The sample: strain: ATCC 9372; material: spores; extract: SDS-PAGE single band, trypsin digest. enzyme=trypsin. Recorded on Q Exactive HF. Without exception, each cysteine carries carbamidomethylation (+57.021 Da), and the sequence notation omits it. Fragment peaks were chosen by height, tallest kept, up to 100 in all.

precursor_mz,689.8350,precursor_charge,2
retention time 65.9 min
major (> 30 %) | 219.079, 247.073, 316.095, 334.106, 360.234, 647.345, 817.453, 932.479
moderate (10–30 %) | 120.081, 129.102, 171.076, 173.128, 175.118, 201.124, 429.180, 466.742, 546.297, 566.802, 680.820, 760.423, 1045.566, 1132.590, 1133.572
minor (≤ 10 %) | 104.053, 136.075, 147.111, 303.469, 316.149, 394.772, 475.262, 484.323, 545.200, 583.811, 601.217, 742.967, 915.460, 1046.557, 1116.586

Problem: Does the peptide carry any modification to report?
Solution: Modifications to report: none.

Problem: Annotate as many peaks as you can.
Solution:
imm. M	104.053
int. SI-28	173.128
y1	175.118
int. SI	201.124
a2	219.079
b2	247.073
b3-18	316.095
int. SID	316.149
b3	334.106
y3	360.234
b4-18	429.180
y9^2+	466.742
y4	475.262
y5	546.297
y11^2+	566.802
y6	647.345
parent-18^2+	680.820
y7	760.423
y8	817.453
y9	932.479
y10	1045.566
y11	1132.590

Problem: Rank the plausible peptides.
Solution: DMSIDGITADGKR
Confidence: secure, 99%

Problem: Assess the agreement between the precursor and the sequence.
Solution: Theoretical m/z = 689.8352, thus error = -0.3 ppm.

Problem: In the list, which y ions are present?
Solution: y1, y3, y4, y5, y6, y7, y8, y9, y10 and y11.